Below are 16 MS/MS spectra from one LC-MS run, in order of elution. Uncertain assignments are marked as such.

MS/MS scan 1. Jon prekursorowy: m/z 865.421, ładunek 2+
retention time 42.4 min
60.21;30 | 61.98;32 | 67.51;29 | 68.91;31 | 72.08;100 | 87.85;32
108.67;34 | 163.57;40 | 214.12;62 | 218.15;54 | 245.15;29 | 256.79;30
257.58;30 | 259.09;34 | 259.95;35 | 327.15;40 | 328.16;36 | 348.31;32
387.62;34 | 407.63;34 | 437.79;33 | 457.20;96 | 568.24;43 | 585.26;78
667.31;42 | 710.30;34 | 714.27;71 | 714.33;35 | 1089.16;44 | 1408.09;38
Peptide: no reliable match

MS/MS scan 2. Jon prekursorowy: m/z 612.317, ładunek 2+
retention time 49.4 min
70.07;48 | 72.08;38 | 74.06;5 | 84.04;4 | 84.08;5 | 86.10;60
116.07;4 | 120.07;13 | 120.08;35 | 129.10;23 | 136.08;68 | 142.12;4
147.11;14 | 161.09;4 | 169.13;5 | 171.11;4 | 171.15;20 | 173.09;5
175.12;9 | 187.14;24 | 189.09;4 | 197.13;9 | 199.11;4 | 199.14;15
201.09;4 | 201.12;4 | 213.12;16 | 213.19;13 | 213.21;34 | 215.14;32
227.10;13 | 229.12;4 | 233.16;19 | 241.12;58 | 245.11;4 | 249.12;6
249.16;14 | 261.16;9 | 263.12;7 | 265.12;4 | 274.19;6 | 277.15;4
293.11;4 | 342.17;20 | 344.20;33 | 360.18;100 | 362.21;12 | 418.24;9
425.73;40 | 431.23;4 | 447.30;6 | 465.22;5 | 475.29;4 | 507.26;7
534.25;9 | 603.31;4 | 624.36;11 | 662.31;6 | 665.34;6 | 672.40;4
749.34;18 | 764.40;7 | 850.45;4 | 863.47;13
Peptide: LTFISQGSNEK
Est. probability: 85%
Share of listed intensity explained: 30%
Bond coverage: 6 of 10
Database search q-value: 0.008
Peak assignments: immonium T 74.06, immonium E-H2O 84.04, immonium K-NH3 84.08, immonium L/I 86.10, immonium F 120.08, y1-H2O+ 129.10, y1+ 147.11, a2+ 187.14, b2-H2O+ 197.13, b2+ 215.14, b3-H2O+ 344.20, b3+ 362.21, a4+ 447.30, b4+ 475.29, y5+ 534.25, precursor-H2O++ 603.31, y6+ 662.31, y7+ 749.34

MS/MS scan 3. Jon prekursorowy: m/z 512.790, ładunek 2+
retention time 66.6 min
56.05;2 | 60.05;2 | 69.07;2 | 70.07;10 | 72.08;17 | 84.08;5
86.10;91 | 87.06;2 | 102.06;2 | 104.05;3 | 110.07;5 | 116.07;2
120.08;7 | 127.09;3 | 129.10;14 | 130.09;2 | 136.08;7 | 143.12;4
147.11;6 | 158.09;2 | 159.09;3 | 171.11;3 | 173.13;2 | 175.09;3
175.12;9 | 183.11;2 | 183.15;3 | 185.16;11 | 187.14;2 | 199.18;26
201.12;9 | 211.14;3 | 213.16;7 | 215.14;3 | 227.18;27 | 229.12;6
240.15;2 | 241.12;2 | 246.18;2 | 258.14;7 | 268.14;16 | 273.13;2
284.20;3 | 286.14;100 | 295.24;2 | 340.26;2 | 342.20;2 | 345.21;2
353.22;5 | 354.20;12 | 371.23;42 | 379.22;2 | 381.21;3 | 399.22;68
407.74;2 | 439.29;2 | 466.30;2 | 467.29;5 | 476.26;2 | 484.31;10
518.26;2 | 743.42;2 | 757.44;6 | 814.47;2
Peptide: no reliable match

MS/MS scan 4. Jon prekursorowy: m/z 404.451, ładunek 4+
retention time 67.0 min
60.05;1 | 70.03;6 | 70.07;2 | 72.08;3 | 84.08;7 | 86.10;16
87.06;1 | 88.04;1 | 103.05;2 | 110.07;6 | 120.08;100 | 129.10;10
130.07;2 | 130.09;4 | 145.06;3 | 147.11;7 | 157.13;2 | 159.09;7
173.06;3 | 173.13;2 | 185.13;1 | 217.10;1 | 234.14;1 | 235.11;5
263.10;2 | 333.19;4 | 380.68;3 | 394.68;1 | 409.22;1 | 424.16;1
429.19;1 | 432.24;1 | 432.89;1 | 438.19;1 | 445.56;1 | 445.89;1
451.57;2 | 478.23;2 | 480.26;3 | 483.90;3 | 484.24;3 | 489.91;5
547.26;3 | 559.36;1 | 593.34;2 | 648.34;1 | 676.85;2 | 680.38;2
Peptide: no reliable match

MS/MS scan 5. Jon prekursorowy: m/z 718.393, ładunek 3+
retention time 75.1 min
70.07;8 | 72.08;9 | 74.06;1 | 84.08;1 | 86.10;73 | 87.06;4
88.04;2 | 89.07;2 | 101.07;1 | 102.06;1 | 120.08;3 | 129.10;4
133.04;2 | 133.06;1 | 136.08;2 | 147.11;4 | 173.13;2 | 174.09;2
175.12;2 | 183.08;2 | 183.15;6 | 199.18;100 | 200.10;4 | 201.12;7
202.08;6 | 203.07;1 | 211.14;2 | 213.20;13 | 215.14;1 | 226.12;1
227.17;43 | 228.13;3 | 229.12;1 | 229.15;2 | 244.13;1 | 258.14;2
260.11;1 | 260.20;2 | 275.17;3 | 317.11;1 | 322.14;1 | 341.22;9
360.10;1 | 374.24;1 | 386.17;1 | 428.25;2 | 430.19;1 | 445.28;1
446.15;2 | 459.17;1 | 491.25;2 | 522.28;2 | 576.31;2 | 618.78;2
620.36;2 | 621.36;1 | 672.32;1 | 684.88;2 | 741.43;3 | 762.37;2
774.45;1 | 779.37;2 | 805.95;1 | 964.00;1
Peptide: unidentified

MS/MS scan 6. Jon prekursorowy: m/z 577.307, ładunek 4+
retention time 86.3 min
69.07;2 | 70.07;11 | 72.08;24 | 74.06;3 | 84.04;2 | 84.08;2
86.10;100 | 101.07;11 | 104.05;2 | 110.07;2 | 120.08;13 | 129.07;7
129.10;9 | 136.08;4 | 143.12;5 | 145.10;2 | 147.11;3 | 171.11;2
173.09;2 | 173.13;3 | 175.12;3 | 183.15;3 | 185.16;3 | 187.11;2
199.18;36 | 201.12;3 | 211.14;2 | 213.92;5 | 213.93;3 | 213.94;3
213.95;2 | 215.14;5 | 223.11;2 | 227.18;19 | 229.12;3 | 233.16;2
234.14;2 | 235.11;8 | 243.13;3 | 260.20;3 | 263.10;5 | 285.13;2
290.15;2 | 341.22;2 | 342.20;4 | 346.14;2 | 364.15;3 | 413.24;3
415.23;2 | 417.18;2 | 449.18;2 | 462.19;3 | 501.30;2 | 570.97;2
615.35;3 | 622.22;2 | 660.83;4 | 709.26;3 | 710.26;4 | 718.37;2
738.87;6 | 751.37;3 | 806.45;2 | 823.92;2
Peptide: unknown

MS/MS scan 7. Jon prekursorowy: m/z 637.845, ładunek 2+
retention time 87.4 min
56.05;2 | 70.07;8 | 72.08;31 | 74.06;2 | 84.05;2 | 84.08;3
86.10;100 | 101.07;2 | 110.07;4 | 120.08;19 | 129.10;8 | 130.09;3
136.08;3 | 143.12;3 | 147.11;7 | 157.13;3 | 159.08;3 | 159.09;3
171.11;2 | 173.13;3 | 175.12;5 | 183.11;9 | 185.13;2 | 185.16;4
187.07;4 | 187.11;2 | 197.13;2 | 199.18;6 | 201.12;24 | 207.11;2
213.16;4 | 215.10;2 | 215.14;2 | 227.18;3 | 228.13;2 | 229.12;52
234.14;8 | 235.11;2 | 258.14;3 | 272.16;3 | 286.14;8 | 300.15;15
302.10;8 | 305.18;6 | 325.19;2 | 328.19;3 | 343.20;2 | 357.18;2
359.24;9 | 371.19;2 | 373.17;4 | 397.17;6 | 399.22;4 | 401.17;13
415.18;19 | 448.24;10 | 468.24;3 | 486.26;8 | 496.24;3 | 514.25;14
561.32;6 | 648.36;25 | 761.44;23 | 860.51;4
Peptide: unassigned

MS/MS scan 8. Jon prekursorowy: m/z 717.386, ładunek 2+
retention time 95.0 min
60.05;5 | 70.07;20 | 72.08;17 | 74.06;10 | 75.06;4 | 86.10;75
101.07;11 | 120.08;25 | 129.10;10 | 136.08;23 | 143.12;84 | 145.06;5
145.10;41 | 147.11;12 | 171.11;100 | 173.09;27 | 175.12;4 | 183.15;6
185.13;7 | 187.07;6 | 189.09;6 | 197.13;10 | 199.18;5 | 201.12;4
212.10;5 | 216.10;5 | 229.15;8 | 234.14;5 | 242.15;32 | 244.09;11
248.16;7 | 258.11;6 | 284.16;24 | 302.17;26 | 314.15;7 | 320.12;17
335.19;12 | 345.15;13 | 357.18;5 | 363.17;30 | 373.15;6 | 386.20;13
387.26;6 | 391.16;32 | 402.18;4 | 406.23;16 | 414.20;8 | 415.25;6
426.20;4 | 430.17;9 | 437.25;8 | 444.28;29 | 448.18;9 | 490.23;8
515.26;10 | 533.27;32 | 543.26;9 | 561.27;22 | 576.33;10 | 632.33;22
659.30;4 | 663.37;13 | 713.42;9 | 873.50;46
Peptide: no confident match

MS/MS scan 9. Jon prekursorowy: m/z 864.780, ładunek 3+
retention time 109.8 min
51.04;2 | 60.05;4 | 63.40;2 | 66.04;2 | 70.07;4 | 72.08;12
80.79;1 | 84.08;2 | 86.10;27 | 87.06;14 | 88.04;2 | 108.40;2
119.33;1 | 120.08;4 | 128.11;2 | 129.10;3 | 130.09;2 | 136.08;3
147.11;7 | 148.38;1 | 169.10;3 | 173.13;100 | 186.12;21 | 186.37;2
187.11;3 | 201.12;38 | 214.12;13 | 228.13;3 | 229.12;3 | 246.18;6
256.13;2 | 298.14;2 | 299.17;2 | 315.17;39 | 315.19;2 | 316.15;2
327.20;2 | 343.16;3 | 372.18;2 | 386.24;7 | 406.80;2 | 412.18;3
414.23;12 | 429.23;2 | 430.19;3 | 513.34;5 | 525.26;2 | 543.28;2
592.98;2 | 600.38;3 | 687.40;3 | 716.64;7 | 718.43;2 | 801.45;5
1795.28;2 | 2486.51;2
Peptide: not identified

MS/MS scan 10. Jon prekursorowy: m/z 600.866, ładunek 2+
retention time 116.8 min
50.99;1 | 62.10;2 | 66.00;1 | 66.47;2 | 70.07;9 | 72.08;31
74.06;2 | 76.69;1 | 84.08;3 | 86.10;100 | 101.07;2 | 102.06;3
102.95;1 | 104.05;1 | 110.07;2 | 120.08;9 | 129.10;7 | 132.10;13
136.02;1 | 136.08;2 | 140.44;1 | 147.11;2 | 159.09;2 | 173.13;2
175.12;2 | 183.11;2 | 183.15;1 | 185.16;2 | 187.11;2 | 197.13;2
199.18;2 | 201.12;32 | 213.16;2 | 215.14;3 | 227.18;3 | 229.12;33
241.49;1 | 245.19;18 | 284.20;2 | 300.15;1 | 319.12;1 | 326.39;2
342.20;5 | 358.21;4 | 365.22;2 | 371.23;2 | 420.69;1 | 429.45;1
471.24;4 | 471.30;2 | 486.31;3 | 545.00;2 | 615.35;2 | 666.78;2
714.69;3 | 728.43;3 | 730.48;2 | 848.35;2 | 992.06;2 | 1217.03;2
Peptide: unidentified

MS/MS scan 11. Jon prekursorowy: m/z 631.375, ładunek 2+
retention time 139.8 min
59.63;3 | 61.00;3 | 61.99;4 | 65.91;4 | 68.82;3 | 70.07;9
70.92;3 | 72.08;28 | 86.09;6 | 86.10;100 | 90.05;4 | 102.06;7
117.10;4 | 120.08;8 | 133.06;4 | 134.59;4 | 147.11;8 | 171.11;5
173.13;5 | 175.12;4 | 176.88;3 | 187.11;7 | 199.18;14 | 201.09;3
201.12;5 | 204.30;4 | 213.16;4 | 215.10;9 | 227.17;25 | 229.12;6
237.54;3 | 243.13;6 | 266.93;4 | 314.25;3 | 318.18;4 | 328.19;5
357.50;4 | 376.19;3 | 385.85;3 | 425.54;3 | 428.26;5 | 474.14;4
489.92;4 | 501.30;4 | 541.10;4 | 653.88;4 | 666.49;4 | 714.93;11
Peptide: not identified

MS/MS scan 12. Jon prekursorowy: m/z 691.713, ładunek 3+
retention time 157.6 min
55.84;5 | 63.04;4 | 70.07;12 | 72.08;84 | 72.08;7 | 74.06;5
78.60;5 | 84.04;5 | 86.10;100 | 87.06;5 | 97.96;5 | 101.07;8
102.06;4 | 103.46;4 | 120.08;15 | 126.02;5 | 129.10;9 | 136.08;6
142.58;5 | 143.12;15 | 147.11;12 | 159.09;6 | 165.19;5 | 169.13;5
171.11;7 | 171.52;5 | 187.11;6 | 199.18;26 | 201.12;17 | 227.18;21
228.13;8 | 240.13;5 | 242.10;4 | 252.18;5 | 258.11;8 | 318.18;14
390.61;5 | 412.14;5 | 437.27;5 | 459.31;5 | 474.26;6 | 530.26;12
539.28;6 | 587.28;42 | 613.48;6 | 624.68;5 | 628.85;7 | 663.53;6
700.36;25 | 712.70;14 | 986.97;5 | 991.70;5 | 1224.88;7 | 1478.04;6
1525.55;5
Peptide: unassigned

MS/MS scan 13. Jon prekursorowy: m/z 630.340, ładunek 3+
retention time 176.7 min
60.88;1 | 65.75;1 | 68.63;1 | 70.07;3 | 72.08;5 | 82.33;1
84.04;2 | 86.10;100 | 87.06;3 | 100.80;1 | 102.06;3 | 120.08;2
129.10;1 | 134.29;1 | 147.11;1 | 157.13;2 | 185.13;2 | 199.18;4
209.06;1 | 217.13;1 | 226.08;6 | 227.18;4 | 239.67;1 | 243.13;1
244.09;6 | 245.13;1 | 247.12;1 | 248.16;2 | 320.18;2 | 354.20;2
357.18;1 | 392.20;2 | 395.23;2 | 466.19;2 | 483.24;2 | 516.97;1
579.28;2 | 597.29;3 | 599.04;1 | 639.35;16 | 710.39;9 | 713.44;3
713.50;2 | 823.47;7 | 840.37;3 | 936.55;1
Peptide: unassigned

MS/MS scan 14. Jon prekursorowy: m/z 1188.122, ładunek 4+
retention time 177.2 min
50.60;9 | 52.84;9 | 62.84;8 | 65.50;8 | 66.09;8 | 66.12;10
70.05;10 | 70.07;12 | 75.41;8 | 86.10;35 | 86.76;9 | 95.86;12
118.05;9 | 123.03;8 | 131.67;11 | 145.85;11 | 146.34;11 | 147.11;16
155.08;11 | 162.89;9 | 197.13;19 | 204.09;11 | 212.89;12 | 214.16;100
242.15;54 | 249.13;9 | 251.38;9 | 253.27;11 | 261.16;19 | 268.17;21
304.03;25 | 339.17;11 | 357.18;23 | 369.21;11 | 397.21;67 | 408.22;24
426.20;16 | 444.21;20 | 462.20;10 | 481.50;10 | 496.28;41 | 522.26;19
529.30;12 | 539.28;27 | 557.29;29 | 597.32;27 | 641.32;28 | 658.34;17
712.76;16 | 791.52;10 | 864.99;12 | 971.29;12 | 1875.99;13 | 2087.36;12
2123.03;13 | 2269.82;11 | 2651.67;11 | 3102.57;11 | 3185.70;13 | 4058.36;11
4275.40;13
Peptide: unknown

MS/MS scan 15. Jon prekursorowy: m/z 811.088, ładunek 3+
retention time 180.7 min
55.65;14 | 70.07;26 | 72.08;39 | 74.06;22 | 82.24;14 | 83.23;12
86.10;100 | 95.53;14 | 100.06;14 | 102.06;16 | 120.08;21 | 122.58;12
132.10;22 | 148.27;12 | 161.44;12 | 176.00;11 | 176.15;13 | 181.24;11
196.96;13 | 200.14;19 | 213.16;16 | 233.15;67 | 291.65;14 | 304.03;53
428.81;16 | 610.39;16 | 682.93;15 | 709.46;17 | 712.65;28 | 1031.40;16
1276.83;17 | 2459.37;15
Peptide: no confident match

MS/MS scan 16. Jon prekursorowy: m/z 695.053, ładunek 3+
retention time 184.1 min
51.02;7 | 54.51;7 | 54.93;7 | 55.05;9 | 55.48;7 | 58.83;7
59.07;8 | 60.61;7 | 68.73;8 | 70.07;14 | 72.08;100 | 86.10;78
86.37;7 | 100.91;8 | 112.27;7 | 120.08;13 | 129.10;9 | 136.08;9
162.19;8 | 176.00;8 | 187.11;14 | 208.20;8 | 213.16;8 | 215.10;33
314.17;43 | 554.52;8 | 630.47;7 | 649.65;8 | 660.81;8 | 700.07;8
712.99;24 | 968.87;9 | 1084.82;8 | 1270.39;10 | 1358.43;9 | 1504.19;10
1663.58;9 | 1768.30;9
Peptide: no reliable match

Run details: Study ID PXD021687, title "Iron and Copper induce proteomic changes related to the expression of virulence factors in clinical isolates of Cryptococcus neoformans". The material is from Cryptococcus neoformans VNI. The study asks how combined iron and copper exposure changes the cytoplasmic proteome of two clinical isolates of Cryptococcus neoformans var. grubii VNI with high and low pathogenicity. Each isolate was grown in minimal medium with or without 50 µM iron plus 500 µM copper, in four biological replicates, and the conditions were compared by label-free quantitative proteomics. Experimental condition: strain: clinical isolate 2807 (VNI); material: cytoplasmic protein extract of yeast cells; medium: minimal medium. Digestion was done with trypsin. The instrument in this experiment was Q Exactive HF.